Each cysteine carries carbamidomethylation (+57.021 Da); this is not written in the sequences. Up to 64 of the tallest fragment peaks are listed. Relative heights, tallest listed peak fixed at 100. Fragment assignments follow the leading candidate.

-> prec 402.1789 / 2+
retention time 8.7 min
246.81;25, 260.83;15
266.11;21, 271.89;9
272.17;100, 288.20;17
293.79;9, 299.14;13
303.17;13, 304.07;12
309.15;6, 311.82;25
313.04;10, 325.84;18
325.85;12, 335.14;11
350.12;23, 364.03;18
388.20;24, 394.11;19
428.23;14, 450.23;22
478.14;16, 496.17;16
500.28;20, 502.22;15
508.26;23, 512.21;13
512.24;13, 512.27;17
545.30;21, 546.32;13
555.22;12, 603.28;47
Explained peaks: 272.17 is y_2 +PR | 502.22 is y_4 +DD | 603.28 is y_5 +T
Rank 1: EATDDPR (0.95)
Mods: none; Formula: C31H50N10O15; Calculated mass: 802.3457 Da; Cleavages seen: 3 of 6; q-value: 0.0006; Organism: Caulobacter vibrioides

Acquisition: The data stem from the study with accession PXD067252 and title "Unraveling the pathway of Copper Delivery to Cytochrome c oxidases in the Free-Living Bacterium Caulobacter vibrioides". In terms of species, the sample is from Caulobacter vibrioides NA1000. Digested with trypsin. The spectra were recorded on timsTOF Pro.